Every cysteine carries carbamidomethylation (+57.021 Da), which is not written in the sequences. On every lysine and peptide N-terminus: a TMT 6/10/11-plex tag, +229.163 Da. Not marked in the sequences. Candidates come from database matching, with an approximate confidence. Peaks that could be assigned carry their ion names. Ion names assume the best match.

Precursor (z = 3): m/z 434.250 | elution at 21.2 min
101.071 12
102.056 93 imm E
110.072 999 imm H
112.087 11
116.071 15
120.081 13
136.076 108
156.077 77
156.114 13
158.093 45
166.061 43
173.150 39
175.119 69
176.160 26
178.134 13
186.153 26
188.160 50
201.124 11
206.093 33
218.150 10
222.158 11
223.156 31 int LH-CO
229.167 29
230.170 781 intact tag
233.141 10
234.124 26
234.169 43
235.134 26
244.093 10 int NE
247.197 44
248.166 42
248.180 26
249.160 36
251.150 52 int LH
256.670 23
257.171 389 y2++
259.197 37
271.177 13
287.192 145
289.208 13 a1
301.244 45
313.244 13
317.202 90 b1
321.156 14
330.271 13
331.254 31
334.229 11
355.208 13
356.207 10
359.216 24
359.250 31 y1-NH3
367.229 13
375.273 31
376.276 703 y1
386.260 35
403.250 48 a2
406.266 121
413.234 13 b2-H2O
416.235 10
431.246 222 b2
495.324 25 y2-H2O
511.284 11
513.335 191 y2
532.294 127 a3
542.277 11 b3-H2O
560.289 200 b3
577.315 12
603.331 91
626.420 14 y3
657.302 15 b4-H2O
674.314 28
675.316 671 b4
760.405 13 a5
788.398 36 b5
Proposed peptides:
1. SNEDLHK | 99%
PTMs: only the fixed ones
Elemental formula: C50[13C]8H95N13[15N]2O18
Species: Mus musculus
Neutral mass: 1299.728 Da
Stretches of unproven order: none

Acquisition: This one is from Mus musculus. Conditions of this sample: material: skeletal muscle. Proteins were cut into peptides with trypsin. Instrument used: Q Exactive HF.